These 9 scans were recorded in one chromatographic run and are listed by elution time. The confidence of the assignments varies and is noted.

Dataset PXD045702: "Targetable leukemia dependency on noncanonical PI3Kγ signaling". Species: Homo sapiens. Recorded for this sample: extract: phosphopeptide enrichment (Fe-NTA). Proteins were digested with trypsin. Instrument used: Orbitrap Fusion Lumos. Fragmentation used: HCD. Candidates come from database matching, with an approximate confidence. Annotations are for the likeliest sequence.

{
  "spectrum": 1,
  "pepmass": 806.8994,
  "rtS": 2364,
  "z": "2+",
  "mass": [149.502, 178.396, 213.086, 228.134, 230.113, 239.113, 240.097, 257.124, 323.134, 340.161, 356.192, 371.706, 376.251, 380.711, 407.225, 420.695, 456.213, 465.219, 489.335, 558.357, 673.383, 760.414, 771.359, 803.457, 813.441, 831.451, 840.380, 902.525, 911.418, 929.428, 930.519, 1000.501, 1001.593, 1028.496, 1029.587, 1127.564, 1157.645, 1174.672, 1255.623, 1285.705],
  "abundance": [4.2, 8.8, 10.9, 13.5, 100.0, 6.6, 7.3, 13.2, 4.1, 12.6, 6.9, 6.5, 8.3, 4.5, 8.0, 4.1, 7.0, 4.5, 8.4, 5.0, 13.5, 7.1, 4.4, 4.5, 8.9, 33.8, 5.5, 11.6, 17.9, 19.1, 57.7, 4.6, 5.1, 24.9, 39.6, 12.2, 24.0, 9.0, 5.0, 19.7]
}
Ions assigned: 230.113 -> y2, 930.519 -> b7-H3PO4, 1029.587 -> b8-H3PO4, 831.451 -> b6-H3PO4, 1028.496 -> b7, 1157.645 -> b9-H3PO4, 1285.705 -> b10-H3PO4, 929.428 -> b6, 911.418 -> b6-H2O, 228.134 -> int. VQ, 673.383 -> b4-H3PO4, 257.124 -> int. QQ, 340.161 -> y3-H2O, 1127.564 -> b8, 213.086 -> y2-NH3, 489.335 -> b2, 376.251 -> b1, 760.414 -> b5-H3PO4, 356.192 -> int. VQQ, 840.380 -> b5-H2O, 558.357 -> b3-H3PO4, 1255.623 -> b9, 1000.501 -> a7, 771.359 -> b4
Candidates, best first:
  [TMTpro]-ALS[Phospho]DSAVVQQPN	high
Modified residues: a TMTpro tag on the N-terminus and phosphorylation on S3
Error: +0.8 ppm
Intensity explained: 82%
Order taken from the database: S3-D4, S5-A6, P11-N12

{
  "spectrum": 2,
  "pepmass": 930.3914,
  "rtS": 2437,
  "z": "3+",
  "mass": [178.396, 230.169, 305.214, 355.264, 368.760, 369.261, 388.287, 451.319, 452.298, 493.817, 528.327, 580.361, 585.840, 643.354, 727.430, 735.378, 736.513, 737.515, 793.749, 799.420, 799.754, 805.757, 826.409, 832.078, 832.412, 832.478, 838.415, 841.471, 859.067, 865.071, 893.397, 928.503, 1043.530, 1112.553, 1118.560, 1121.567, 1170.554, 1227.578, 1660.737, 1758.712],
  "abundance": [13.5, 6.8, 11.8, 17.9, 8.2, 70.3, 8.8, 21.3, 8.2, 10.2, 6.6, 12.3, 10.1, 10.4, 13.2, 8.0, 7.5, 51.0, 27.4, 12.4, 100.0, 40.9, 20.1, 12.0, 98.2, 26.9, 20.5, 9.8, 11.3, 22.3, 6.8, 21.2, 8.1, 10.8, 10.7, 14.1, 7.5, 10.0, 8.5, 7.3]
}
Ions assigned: 369.261 -> b1++, 737.515 -> b1, 451.319 -> y1, 928.503 -> y5, 727.430 -> y3, 580.361 -> y2, 305.214 -> whole tag, 1112.553 -> y7-H3PO4, 1227.578 -> y8-H3PO4, 841.471 -> y4, 452.298 -> b3-H3PO4++, 1043.530 -> y6
Candidates, best first:
  [TMTpro]-K[TMTpro]PS[Phospho]T[Phospho]S[Phospho]DDS[Phospho]DSNFEK[TMTpro]	high
Modified residues: a TMTpro tag on the N-terminus, a TMTpro tag on K1, phosphorylation on S3, phosphorylation on T4, phosphorylation on S5, phosphorylation on S8 and a TMTpro tag on K14
Error: +0.6 ppm
Intensity explained: 31%
Order taken from the database: P2-S8

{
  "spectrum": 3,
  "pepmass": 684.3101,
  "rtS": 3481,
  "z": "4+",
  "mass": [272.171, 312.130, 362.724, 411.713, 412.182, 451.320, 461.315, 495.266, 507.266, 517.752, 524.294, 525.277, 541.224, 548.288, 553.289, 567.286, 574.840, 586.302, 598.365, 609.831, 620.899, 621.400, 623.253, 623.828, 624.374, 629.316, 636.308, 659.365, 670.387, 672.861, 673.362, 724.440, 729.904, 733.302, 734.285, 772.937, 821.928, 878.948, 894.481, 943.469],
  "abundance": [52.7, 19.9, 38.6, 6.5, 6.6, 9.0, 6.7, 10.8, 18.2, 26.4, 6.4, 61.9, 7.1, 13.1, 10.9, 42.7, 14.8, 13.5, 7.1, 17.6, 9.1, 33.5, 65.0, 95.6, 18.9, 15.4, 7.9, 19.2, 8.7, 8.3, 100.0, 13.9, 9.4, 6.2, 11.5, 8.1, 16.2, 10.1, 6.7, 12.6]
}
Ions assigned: 673.362 -> b9++, 623.828 -> b8++, 623.253 -> y5, 525.277 -> y5-H3PO4, 272.171 -> y2, 567.286 -> b7++, 362.724 -> b4-H3PO4++, 517.752 -> b6++, 312.130 -> y5++, 624.374 -> b9-H3PO4++, 821.928 -> b12-H3PO4++, 574.840 -> b8-H3PO4++, 724.440 -> b4-H3PO4, 943.469 -> b14-H3PO4++, 734.285 -> y6-NH3, 878.948 -> b13-H3PO4++, 729.904 -> b10++, 461.315 -> b1, 411.713 -> b4++, 733.302 -> y6-H2O
Candidates, best first:
  [TMTpro]-RPPS[Phospho]PDVIVLS[Phospho]DNEQPSS[Phospho]PR	fairly high
Modified residues: a TMTpro tag on the N-terminus, phosphorylation on S4, phosphorylation on S11 and phosphorylation on S18
Error: -0.9 ppm
Intensity explained: 73%
Order taken from the database: P2-S4, P5-D6, S11-Q15, P16-S18, P19-R20

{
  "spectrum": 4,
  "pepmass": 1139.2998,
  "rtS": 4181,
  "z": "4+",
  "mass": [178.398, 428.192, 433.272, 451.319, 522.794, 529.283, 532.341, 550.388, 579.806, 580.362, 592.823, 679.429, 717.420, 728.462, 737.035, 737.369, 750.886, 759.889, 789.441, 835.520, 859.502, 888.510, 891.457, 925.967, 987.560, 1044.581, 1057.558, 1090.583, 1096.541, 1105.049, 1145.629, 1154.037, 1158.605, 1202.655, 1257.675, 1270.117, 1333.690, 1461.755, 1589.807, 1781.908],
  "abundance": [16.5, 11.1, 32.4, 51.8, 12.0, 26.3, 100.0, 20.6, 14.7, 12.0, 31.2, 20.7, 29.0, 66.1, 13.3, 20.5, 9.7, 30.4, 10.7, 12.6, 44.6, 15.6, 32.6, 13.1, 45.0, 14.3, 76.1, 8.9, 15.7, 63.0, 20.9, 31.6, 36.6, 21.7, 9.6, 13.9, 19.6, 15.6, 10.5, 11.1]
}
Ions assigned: 532.341 -> b2, 1057.558 -> y6, 728.462 -> b4, 1105.049 -> y18-H3PO4++, 451.319 -> y1, 987.560 -> b6, 859.502 -> b5, 1158.605 -> y7, 891.457 -> y13++, 433.272 -> b1, 1154.037 -> y18++, 717.420 -> y3, 529.283 -> y6++, 1202.655 -> b9, 1145.629 -> b8, 1333.690 -> b10, 1461.755 -> b11, 579.806 -> y7++, 1044.581 -> b7, 925.967 -> y14-H3PO4++, 580.362 -> y2, 1781.908 -> y13, 1589.807 -> b13, 1257.675 -> y8
Candidates, best first:
  [TMTpro]-QVPVMQGTGMQGASIQGGSQPGGFS[Phospho]PGQNQVTPQDHEK[TMTpro] selected as M+1	high
Modified residues: a TMTpro tag on the N-terminus, phosphorylation on S25 and a TMTpro tag on K38
Intensity explained: 75%
Order taken from the database: P3-V4, G12-A13, S14-Q20, P21-S25, P26-Q30, P33-D35

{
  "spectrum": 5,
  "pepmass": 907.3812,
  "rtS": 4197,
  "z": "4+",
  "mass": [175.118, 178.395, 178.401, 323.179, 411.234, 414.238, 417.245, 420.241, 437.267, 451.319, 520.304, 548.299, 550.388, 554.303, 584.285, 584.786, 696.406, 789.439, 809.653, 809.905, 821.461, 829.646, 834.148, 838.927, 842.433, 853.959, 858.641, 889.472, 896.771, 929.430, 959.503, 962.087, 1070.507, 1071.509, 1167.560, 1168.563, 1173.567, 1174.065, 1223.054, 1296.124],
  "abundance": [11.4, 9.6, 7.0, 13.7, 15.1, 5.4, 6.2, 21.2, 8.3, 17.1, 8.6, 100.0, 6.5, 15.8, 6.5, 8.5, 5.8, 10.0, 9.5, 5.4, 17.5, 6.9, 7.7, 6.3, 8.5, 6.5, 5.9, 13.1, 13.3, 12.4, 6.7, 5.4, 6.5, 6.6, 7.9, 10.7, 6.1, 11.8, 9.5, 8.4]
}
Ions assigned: 548.299 -> b2, 420.241 -> b1, 821.461 -> y7, 554.303 -> y4, 411.234 -> y7++, 889.472 -> b5, 175.118 -> y1, 520.304 -> a2, 417.245 -> y3
Candidates, best first:
  [TMTpro]-DQPPFGDS[Phospho]DDS[Phospho]VEADK[TMTpro]S[Phospho]S[Phospho]PGIHLER	medium

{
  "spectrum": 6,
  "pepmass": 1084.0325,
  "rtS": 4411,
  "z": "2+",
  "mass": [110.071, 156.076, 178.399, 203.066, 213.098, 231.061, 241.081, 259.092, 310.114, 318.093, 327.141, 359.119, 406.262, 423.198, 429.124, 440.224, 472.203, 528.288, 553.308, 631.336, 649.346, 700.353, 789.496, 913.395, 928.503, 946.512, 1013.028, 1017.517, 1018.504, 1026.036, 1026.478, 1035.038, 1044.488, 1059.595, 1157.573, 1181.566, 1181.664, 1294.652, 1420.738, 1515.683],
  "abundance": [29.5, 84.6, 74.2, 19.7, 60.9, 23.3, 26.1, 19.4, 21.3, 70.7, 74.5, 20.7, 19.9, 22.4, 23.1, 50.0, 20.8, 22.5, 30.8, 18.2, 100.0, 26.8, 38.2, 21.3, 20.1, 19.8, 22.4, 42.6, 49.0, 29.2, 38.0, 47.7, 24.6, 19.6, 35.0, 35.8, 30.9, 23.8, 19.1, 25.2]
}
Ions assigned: 649.346 -> b4-H3PO4, 156.076 -> y1, 327.141 -> y3, 213.098 -> y2, 440.224 -> y4, 1035.038 -> precursor-H3PO4++, 1026.478 -> b7-H2O, 1157.573 -> b8, 553.308 -> y5, 110.071 -> imm(H), 1515.683 -> b11, 1044.488 -> b7, 423.198 -> y4-NH3, 310.114 -> y3-NH3, 913.395 -> b6-H2O, 472.203 -> int. INED, 359.119 -> int. NED, 946.512 -> b7-H3PO4, 1059.595 -> b8-H3PO4, 1420.738 -> y13
Candidates, best first:
  [TMTpro]-SSTS[Phospho]PSIINEDVIINGH	medium
  [TMTpro]-SST[Phospho]SPSIINEDVIINGH	very low
  [TMTpro]-S[Phospho]STSPSIINEDVIINGH	very low
  [TMTpro]-SS[Phospho]TSPSIINEDVIINGH	very low
The fragments leave the site open.

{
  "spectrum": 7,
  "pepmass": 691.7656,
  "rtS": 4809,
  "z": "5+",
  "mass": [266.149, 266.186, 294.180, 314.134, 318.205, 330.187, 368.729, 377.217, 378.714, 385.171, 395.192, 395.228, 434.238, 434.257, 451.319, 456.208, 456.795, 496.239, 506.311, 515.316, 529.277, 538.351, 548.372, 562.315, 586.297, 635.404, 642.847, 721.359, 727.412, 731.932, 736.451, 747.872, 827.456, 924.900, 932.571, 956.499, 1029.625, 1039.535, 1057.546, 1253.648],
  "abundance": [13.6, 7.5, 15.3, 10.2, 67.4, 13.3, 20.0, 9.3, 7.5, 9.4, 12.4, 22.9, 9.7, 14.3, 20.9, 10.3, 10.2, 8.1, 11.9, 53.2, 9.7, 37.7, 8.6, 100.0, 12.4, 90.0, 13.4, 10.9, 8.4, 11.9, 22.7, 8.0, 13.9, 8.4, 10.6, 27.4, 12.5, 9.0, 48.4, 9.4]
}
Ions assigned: 562.315 -> b2, 635.404 -> y3, 318.205 -> y3++, 515.316 -> y7++, 1057.546 -> b7, 538.351 -> y2, 956.499 -> b6, 395.228 -> int. PPVT, 736.451 -> y4, 451.319 -> y1, 368.729 -> y4++, 294.180 -> int. PPV, 434.257 -> b1, 827.456 -> b5, 266.149 -> int. PPA, 1029.625 -> y7, 395.192 -> int. PPAE, 506.311 -> y7-H2O++, 731.932 -> y12++, 932.571 -> y6, 456.208 -> int. PTDAA, 314.134 -> int. PTD, 434.238 -> int. PPAPA, 385.171 -> int. PTDA, 1039.535 -> b7-H2O, 496.239 -> int. PPAET
Candidates, best first:
  [TMTpro]-EQPPAETPTDAAVLTS[Phospho]PPAPAPPVTPSK[TMTpro]	medium
  [TMTpro]-EQPPAETPT[Phospho]DAAVLTSPPAPAPPVTPSK[TMTpro]	very low
  [TMTpro]-EQPPAETPTDAAVLT[Phospho]SPPAPAPPVTPSK[TMTpro]	very low
The fragments leave the site open.

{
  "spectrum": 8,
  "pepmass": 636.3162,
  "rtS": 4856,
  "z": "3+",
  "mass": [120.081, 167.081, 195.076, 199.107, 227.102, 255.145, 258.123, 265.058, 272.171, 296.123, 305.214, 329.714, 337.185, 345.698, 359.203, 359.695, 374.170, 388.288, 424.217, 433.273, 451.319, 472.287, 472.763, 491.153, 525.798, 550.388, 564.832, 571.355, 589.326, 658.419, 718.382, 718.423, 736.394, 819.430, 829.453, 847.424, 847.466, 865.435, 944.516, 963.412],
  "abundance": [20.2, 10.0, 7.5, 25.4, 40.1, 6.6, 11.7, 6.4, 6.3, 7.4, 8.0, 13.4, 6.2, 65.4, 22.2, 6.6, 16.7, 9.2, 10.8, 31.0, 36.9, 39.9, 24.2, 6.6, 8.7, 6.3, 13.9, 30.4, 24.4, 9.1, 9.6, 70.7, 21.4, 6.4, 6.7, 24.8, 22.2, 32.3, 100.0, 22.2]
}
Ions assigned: 944.516 -> y8, 718.423 -> y6, 227.102 -> int. EP, 472.287 -> y4, 865.435 -> b5-H3PO4, 433.273 -> b1, 571.355 -> y5, 199.107 -> int. EP-CO, 589.326 -> b3-H3PO4, 472.763 -> y8++, 963.412 -> b5, 847.466 -> y7, 359.203 -> y3, 736.394 -> b4-H3PO4, 120.081 -> imm(F), 374.170 -> int. FEP, 305.214 -> whole tag, 829.453 -> y7-H2O, 255.145 -> y2-NH3, 272.171 -> y2
Candidates, best first:
  [TMTpro]-QS[Phospho]SFEPEFVISPR	low
  [TMTpro]-QSS[Phospho]FEPEFVISPR	low
The fragments leave the site open.

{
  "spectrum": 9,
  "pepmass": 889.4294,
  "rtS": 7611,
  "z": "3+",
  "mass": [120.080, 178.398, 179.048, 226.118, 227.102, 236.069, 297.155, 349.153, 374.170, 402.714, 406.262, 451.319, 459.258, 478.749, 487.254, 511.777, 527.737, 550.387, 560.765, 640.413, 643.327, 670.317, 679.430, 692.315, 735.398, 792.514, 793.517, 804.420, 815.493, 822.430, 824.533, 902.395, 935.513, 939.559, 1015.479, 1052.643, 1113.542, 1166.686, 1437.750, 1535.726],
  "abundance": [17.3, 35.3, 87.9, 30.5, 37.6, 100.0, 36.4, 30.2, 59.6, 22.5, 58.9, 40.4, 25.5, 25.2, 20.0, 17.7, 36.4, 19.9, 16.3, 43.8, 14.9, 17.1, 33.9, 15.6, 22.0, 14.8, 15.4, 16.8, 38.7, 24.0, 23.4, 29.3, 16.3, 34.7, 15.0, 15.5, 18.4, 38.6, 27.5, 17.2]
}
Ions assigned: 236.069 -> y2, 179.048 -> y1, 374.170 -> int. PEF, 406.262 -> b1, 297.155 -> int. PQA, 349.153 -> y3, 902.395 -> b5-H2O, 1437.750 -> b11-H3PO4, 822.430 -> b5-H3PO4, 735.398 -> b4-H3PO4, 487.254 -> int. PEFI, 1113.542 -> y10-H2O, 120.080 -> imm(F), 1535.726 -> b11, 670.317 -> b3, 935.513 -> b6-H3PO4, 1015.479 -> b6-H2O
Candidates, best first:
  [TMTpro]-TPS[Phospho]YSISSTLNPQAPEFILGC[Carbamidomethyl]	fairly high
Modified residues: a TMTpro tag on the N-terminus, phosphorylation on S3 and carbamidomethylation on C21
Error: -0.3 ppm
Intensity explained: 49%
Order taken from the database: P2-S3, Y4-N11, P12-I18